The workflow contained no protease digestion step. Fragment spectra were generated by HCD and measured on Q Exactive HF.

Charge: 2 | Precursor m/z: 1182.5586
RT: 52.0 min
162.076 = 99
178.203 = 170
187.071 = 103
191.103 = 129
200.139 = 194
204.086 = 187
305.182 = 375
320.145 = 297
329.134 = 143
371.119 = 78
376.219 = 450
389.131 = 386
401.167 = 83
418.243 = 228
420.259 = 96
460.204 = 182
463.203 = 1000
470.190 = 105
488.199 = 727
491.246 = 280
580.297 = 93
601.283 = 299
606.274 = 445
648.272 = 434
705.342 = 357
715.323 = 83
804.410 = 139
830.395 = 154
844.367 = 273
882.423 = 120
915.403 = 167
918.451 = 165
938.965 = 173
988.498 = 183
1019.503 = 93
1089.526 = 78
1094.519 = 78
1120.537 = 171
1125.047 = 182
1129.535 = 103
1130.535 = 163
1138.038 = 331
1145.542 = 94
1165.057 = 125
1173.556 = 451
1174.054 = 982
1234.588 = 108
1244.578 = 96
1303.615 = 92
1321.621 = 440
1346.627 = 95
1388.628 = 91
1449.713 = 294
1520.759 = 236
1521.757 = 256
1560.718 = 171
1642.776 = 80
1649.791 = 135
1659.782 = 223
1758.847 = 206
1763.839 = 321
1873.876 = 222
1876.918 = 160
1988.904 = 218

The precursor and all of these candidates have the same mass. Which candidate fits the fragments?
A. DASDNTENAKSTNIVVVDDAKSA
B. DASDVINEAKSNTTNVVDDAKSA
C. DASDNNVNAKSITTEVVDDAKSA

DASDVINEAKSNTTNVVDDAKSA, listed as B. Looking at matched b and y ions, we get 19 for A, 38 for B and 19 for C.

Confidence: near certain, 99%
Peak annotations:
y3: 305.182
y4: 376.219
y5: 491.246
y6: 606.274
y7: 705.342
y8: 804.410
y9: 918.451
y10: 1019.503
y11: 1120.537
y12: 1234.588
y13: 1321.621
y14: 1449.713
y15: 1520.759
y16: 1649.791
y17: 1763.839
y17^2: 882.423
y18: 1876.918
y18^2: 938.965
y19^2: 988.498
y21^2: 1089.526
y22^2: 1125.047
b2: 187.071
b4: 389.131
b5: 488.199
b6: 601.283
b7: 715.323
b8: 844.367
b9: 915.403
b11: 1130.535
b12: 1244.578
b15: 1560.718
b16: 1659.782
b16^2: 830.395
b17: 1758.847
b18: 1873.876
b19: 1988.904
b21^2: 1094.519
b22^2: 1138.038
y13-H2O: 1303.615
b4-H2O: 371.119
b5-H2O: 470.190
b22-NH3^2: 1129.535
a5: 460.204
precursor-H2O^2: 1173.556
precursor-NH3^2: 1174.054
int(AK): 200.139
int(VDDA): 401.167
y15+i: 1521.757